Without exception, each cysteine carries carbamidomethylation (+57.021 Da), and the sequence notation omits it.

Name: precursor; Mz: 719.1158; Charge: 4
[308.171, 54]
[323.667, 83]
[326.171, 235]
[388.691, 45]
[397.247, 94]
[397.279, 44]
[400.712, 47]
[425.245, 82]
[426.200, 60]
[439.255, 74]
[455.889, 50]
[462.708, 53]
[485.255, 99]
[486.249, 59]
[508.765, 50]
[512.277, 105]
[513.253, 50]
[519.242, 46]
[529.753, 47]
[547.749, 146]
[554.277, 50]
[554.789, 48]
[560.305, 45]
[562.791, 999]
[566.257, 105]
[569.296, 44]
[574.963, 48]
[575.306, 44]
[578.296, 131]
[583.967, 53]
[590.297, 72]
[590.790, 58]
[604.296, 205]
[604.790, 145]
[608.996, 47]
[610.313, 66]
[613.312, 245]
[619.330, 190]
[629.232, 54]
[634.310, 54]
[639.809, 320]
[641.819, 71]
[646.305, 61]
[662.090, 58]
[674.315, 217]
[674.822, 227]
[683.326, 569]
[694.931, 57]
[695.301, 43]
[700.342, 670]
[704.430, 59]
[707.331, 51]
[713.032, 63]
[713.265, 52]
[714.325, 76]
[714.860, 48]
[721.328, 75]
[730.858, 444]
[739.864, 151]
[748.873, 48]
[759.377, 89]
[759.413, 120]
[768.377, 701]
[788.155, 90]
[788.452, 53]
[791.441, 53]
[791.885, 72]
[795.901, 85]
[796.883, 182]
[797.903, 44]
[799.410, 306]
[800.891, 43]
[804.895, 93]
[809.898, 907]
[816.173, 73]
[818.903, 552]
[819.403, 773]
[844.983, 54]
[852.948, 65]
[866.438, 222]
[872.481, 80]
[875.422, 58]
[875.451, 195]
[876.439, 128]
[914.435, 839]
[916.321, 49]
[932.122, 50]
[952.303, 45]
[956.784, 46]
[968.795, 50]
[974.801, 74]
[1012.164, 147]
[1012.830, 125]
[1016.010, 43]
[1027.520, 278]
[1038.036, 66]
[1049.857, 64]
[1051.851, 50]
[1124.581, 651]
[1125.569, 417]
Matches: {"AVHEEERNELASLGTLPIDVSQFYR": 0.99}
Chemical formula: C126H197N35O42; Residues whose order the peaks leave open: A1-H3, N8-E9, F23-R25
Marked peaks: 485.255 y3 +FYR, 613.312 y4 +Q, 700.342 y5 +S, 799.410 y6 +V, 914.435 y7 +D, 1027.520 y8 +I, 1124.581 y9 +P, 562.791 y9²⁺, 619.330 y10²⁺ +L, 308.171 b3 +AVH, 566.257 b5 +EE, 695.301 b6 +E, 426.200 b7²⁺ +R, 547.749 b9²⁺ +NE, 604.296 b10²⁺ +L, 639.809 b11²⁺ +A, 683.326 b12²⁺ +S, 455.889 b12³⁺, 739.864 b13²⁺ +L, 768.377 b14²⁺ +G, 818.903 b15²⁺ +T, 875.451 b16²⁺ +L, 583.967 b16³⁺, 1038.036 b19²⁺ +PID, 554.277 y9-NH3²⁺, 674.315 b12-H2O²⁺, 674.822 b12-NH3²⁺, 730.858 b13-H2O²⁺, 759.377 b14-H2O²⁺, 809.898 b15-H2O²⁺, 866.438 b16-H2O²⁺, 714.860 precursor-NH3⁴⁺, 326.171 int. PID, 439.255 int. LPID, 819.403 b15²⁺ M+1

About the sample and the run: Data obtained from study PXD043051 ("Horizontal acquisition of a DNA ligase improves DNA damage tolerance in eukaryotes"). The sample comes from Adineta vaga. Conditions of this sample: material: whole animal soluble protein extract. Enzymatic digestion was performed using trypsin. For these measurements the instrument was timsTOF Pro.